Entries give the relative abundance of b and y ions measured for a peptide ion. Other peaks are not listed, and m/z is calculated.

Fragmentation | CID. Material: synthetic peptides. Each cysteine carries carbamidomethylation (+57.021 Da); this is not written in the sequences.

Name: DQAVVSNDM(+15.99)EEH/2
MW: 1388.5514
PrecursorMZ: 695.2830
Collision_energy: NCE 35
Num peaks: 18
244.0928 16 b2
315.1299 34 b3
414.1619 40 y3
513.2667 28 b5
561.1973 3 y4
573.7402 4 y10++
600.2988 7 b6
637.7695 1 y11++
676.2243 7 y5
714.3417 1 b7
790.2672 17 y6
829.3687 2 b8
877.2993 90 y7
976.4041 100 b9
1075.4360 18 y9
1105.4467 1 b10
1146.4731 15 y10
1234.4893 2 b11

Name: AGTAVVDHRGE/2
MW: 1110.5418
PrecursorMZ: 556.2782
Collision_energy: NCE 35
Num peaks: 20
230.1135 11 b3
301.1506 21 b4
356.6723 8 y6++
361.1830 9 y3
400.2191 22 b5
406.2065 15 y7++
441.7250 41 y8++
454.2408 29 b9++
482.7516 26 b10++
492.2489 16 y9++
498.2419 95 y4
499.2875 42 b6
520.7596 20 y10++
613.2689 58 y5
614.3144 26 b7
712.3373 100 y6
751.3734 4 b8
811.4057 44 y7
882.4428 16 y8
983.4905 1 y9

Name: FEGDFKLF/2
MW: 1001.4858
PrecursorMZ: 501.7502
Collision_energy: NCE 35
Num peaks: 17
166.0863 10 y1
277.1183 43 b2
277.6705 6 y4++
279.1703 5 y2
334.1397 3 b3
362.6687 1 b6++
407.2653 3 y3
419.2107 10 b7++
428.2160 4 y7++
449.1667 9 b4
554.3337 11 y4
596.2351 3 b5
669.3607 6 y5
724.3301 10 b6
726.3821 100 y6
837.4141 20 b7
855.4247 5 y7

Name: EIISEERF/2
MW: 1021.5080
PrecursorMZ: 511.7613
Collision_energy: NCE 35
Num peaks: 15
166.0863 10 y1
243.1339 13 b2
322.1874 16 y2
334.1559 3 y5++
356.2180 10 b3
390.6980 47 y6++
429.2218 17 b7++
443.2500 2 b4
451.2299 38 y3
572.2926 3 b5
580.2725 26 y4
667.3046 100 y5
701.3352 1 b6
780.3887 33 y6
857.4363 7 b7

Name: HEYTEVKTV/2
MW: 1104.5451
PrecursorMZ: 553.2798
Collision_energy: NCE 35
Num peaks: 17
219.1339 24 y2
266.1135 1 b4++
267.1088 30 b2
330.6348 2 b5++
347.2289 15 y3
430.1721 8 b3
444.2165 6 b7++
446.2973 24 y4
494.7404 74 b8++
531.2198 6 b4
575.3399 2 y5
660.2624 46 b5
676.3876 9 y6
759.3308 100 b6
839.4509 37 y7
887.4258 97 b7
968.4935 13 y8

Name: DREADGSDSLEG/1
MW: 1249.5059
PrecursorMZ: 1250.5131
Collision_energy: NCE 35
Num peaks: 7
472.2150 11 b4
587.2420 65 b5
731.2955 17 b7
846.3224 79 b8
1046.4385 3 b10
1135.4862 100 y11
1175.4811 25 b11